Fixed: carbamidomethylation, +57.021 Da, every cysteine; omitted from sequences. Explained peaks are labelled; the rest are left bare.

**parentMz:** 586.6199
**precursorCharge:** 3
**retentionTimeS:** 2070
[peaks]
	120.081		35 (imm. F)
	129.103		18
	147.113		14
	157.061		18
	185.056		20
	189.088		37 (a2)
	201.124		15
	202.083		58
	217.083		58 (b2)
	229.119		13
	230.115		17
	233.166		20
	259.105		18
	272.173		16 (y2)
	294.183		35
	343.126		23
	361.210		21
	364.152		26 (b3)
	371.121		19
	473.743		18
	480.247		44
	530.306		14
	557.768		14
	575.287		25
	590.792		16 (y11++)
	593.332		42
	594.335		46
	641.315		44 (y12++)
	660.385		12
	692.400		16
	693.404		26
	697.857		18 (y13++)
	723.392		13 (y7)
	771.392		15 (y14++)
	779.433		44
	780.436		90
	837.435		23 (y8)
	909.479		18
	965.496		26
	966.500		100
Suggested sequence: SEFLTDEVNGGVHTPR (90%)
Modifications: none; Formula: C75H116N22O27; Calculated mass: 1756.8380 Da; Cleavages seen: 7 of 15; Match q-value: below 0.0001; Measured neutral mass: 1756.838 Da; Stretches of unproven order: S1-E2, D6-V8, G10-T14, P15-R16

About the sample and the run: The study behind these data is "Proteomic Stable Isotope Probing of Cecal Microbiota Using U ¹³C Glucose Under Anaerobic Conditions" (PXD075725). Experimental condition: organism: mouse cecal microbiota; treatment: 100% U-13C glucose labelling; medium: deoxygenated M9 medium with 0.3 g/L sodium thioglycolate; setting: anaerobic incubation. Protease used: trypsin. Peptides were fragmented with HCD and the spectra were recorded on Orbitrap Fusion Lumos.